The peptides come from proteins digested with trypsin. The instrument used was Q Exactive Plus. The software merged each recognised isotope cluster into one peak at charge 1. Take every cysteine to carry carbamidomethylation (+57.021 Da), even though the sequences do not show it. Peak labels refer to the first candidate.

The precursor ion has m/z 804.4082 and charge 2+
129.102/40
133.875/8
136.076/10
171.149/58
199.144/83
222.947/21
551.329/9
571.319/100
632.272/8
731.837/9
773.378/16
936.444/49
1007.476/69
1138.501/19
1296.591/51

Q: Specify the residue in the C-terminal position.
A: The residue is arginine (R).

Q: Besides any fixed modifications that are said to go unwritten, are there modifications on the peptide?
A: None.

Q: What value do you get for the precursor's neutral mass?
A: Evaluating 2 × (m/z − 1.00728) gives 1606.802 Da.

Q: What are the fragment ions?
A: 571.32 is y5, 773.38 is y7 +SD, 936.44 is y8 +Y, 1007.48 is y9 +A, 1296.59 is y12 +GTM, 199.14 is b2 +VV, 171.15 is a2, 136.08 is Imm-Y

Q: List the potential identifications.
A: VVIGTMAYSDPEAVR - firm